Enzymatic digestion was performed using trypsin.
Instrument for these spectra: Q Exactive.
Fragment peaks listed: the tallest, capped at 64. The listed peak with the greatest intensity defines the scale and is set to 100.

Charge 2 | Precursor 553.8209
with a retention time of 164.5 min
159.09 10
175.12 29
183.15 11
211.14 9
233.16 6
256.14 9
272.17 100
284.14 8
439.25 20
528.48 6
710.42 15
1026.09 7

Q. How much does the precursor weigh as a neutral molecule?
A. A neutral mass of 1105.627 Da follows from (m/z − 1.00728) × 2.

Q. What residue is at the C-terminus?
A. Arginine [R].

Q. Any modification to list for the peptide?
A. No, there is none to report.

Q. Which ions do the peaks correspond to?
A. 175.12 = y1+ +R, 272.17 = y2+ +P, 710.42 = y6+, 211.14 = b2+ +IP, 183.15 = a2+, 256.14 = internal-PW-CO, 284.14 = internal-PW, 439.25 = internal-PLLD, 159.09 = W immonium

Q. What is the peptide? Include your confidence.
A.
1) IPWPLLDPR | 0.99

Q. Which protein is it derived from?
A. tRNA (cytidine/uridine/adenosine-2'-O-)-methyltransferase TrmJ (trmJ, A0A0H2ZF87), residues 86 to 94.

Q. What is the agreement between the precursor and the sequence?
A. The calculated m/z equals 553.8215; accordingly, the error equals -1.1 ppm.

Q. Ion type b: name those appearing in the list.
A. b2.

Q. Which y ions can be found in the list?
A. y1, y2 and y6.